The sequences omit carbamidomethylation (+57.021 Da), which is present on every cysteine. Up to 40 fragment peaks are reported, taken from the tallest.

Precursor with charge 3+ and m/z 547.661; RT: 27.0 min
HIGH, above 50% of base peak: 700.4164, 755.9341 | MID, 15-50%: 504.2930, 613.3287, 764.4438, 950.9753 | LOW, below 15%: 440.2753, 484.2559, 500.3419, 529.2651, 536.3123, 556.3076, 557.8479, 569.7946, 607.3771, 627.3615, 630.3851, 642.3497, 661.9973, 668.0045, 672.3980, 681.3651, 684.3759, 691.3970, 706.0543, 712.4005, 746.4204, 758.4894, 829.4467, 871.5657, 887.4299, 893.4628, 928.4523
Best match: LQGEVDKLKEQILK
P(correct): 99%
PTMs: none
Chemical formula: C73H129N19O23
Matched intensity: 50%
Bond coverage: 7 of 13
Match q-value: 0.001
Precursor neutral mass: 1639.961 Da
Residues the ladder does not order: G3-E4, D6-K7, L8-K9, E10-I12, L13-K14
Assigned peaks: 630.3851 y(5), 871.5657 y(7), 557.8479 y(9)++, 607.3771 y(10)++, 700.4164 y(12)++, 764.4438 y(13)++, 691.3970 b(12)++, 755.9341 y(13)-NH3++

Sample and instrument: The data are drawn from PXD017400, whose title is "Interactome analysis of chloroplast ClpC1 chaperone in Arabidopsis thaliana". Sample origin: Arabidopsis thaliana. Recorded for this sample: material: rosette leaf, StrepTactin affinity eluate. Proteins were cut into peptides with trypsin. Spectra were acquired on Q Exactive.